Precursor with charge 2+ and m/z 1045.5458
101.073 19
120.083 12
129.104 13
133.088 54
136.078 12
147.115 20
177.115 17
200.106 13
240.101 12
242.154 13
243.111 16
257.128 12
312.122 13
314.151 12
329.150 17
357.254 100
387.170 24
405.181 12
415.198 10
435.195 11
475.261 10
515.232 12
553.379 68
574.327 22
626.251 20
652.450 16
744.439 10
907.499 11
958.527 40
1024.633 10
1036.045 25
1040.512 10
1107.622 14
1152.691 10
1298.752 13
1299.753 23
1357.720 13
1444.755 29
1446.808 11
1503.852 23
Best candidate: EFQQLSSYSLYAVVQEAK [90%]
Modifications: none
Elemental formula: C95H144N22O31
Precursor mass error: +19.3 ppm
Explained intensity: 31%
Bond coverage: 9 of 17
Residues the ladder does not order: E1-Q3, Q4-L5, S7-Y8, S9-L10, A12-V13, Q15-A17
Matched peaks:
101.073: imm. Q
120.083: imm. F
129.104: y1-H2O
136.078: imm. Y
147.115: y1
329.150: int. QEA
387.170: b3-H2O
405.181: b3
475.261: y4
515.232: b4-H2O
574.327: y5
744.439: y7
907.499: y8
1107.622: y10
1357.720: y12
1444.755: y13

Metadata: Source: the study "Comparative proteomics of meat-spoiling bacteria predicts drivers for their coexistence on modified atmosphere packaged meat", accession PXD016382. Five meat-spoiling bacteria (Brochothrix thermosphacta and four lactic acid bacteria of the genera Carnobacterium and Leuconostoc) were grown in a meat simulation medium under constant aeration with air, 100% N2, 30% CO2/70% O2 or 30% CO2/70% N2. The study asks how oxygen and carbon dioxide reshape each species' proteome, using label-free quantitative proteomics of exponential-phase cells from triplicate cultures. Sample conditions: material: bacterial cells; medium: meat simulation medium; time: exponential growth phase. Protease: trypsin. Run on Q Exactive HF-X, fragmented with HCD.